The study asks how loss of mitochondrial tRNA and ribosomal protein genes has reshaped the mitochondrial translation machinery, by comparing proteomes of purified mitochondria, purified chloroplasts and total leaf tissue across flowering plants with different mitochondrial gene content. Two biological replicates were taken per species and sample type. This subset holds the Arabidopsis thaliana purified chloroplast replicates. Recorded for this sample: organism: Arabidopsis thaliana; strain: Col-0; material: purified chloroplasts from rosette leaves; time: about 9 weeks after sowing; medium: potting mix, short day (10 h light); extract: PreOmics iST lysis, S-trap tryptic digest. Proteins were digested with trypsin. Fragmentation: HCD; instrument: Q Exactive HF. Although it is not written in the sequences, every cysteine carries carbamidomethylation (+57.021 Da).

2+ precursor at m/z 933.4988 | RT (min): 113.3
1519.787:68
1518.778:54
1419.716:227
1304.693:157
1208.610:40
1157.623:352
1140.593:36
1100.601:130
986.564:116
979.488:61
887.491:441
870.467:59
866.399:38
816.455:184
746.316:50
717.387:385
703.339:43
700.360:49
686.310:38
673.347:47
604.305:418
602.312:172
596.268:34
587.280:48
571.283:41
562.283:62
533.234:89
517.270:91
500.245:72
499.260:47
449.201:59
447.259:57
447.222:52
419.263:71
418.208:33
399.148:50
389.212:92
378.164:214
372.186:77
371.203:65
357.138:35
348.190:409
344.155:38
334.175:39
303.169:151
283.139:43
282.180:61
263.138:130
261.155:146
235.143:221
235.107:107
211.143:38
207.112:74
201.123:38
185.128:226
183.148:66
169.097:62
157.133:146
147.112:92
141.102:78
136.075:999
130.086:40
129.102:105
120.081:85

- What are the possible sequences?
  IAYVDFGNVAVLSQQNK (probable)

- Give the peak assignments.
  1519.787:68 [y14 isotope]
1518.778:54 [y14]
1419.716:227 [y13]
1304.693:157 [y12]
1208.610:40 [?]
1157.623:352 [y11]
1140.593:36 [y11-NH3]
1100.601:130 [y10]
986.564:116 [y9]
979.488:61 [b9]
887.491:441 [y8]
870.467:59 [y8-NH3]
866.399:38 [?]
816.455:184 [y7]
746.316:50 [?]
717.387:385 [y6]
703.339:43 [?]
700.360:49 [y6-NH3]
686.310:38 [?]
673.347:47 [?]
604.305:418 [y5]
602.312:172 [?]
596.268:34 [?]
587.280:48 [y5-NH3]
571.283:41 [?]
562.283:62 [b5]
533.234:89 [?]
517.270:91 [y4]
500.245:72 [y4-NH3]
499.260:47 [y4-H2O]
449.201:59 [internal AYVD]
447.259:57 [b4]
447.222:52 [?]
419.263:71 [a4]
418.208:33 [internal FGNV]
399.148:50 [?]
389.212:92 [y3]
378.164:214 [internal YVD]
372.186:77 [y3-NH3]
371.203:65 [y3-H2O]
357.138:35 [?]
348.190:409 [b3]
344.155:38 [internal SQQ]
334.175:39 [internal AYV]
303.169:151 [?]
283.139:43 [?]
282.180:61 [?]
263.138:130 [internal YV]
261.155:146 [y2]
235.143:221 [internal YV-CO]
235.107:107 [internal AY]
211.143:38 [?]
207.112:74 [internal AY-CO]
201.123:38 [internal LS]
185.128:226 [b2]
183.148:66 [?]
169.097:62 [?]
157.133:146 [a2]
147.112:92 [y1]
141.102:78 [?]
136.075:999 [imm(Y)]
130.086:40 [y1-NH3]
129.102:105 [y1-H2O]
120.081:85 [imm(F)]